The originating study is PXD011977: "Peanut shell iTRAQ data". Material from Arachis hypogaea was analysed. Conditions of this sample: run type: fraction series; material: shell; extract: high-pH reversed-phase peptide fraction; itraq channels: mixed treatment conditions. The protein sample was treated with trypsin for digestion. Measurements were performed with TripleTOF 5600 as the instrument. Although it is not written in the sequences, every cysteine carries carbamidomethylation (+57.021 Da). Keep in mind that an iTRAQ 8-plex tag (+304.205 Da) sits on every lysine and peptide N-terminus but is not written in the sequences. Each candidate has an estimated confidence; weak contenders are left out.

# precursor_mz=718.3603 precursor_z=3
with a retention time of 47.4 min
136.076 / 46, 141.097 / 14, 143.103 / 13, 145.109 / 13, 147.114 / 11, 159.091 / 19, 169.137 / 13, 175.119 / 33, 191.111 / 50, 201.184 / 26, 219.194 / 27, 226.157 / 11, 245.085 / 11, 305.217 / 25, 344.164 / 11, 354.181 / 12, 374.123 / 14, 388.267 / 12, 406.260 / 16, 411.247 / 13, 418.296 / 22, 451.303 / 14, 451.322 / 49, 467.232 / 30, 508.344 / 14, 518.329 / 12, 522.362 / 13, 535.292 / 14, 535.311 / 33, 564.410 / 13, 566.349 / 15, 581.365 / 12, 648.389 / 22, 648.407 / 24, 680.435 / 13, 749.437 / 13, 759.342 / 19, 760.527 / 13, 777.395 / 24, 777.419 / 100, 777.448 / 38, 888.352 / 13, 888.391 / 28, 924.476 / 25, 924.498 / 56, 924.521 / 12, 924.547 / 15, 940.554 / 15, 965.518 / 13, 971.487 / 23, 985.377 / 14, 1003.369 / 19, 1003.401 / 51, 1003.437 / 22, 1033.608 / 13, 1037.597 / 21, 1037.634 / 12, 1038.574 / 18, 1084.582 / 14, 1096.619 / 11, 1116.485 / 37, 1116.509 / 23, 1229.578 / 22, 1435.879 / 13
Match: TELEFLLDEEYYER
P(correct): 0.99
PTMs: only the fixed ones
Calculated mass: 2152.0519 Da
Mass error: +3.3 ppm
Intensity explained: 40%
Neutral mass: 2152.059 Da
Matched peaks: 136.076 [immonium Y], 175.119 [y1], 374.123 [DEE internal], 406.260 [b1], 467.232 [y3], 535.311 [b2], 648.389 [b3], 749.437 [a4], 759.342 [y5], 777.419 [b4], 888.391 [y6], 924.498 [b5], 985.377 [y7-H2O], 1003.401 [y7], 1037.597 [b6], 1116.485 [y8], 1229.578 [y9]